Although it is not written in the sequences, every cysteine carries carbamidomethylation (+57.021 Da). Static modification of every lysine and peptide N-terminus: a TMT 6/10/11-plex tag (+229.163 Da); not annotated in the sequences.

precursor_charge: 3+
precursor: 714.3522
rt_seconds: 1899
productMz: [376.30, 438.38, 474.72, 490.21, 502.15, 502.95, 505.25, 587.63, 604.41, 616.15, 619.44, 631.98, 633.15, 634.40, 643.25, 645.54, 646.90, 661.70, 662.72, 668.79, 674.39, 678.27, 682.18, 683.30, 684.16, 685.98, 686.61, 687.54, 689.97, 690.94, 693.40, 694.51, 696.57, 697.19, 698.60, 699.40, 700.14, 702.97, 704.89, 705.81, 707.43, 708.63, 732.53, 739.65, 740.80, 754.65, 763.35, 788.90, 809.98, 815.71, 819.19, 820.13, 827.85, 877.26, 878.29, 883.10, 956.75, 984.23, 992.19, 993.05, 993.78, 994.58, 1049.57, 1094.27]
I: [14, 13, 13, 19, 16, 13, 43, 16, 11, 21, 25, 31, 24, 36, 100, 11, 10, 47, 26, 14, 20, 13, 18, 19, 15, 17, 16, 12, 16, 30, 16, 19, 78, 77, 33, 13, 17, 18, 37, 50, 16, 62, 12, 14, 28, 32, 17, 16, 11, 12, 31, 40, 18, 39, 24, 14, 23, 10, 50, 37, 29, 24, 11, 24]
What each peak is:
y1 376.30
b5^2 438.38
y2 505.25
y3-18 616.15
y3 634.40
b10^2 661.70
b11^2 689.97
b12^2 754.65
y4 763.35
b13^2 819.19
y5 820.13
y6 877.26
y8 1094.27
Rank 1: RLESCTAGCGGEEEK - near certain
Chemical formula: C80[13C]8H147N23[15N]2O32S2; Monoisotopic mass: 2140.0294 Da; Mass error: +2.5 ppm; Cleavages seen: 8 of 14; Protein's organism: Mus musculus

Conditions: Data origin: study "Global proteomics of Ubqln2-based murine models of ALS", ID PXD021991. The study covers Homo sapiens and Mus musculus. Sample conditions: material: hippocampus; tmt channels: Ubqln2 knockout and wild type littermates mixed; method: TMT10-plex SPS-MS3, Orbitrap Fusion; fraction: 8. The protease here was trypsin. Ions fragmented via CID. The fragment scans are low resolution (about ±0.5 m/z).